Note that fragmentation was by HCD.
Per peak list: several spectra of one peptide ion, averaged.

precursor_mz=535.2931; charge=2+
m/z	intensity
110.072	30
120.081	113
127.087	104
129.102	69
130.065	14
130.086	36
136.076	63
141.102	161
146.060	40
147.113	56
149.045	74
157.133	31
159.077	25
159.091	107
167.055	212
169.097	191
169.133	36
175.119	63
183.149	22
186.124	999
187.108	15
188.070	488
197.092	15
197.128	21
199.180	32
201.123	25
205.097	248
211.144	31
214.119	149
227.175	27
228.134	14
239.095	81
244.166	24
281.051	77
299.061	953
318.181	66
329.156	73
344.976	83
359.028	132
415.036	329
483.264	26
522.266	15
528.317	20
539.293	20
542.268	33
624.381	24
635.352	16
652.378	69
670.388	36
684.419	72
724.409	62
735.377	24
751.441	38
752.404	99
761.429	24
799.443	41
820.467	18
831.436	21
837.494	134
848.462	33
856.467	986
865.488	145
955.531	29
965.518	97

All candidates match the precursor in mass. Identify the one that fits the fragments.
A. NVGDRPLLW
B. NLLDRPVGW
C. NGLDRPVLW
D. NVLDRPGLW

Choice A, NVGDRPLLW. Looking at matched b and y ions, we get 11 for A, 4 for B, 6 for C and 7 for D.

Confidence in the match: 99%
Ions assigned: 159.091: immonium W; 183.149: internal-PL-CO; 186.124: a2; 197.092: b2-NH3; 199.180: internal-LL-CO; 205.097: y1; 211.144: internal-PL; 214.119: b2; 227.175: internal-LL; 318.181: y2; 329.156: internal-GDR; 528.317: y4; 542.268: b5; 684.419: y5; 724.409: a7; 735.377: b7-NH3; 752.404: b7; 799.443: y6; 837.494: a8; 848.462: b8-NH3; 856.467: y7; 865.488: b8; 955.531: y8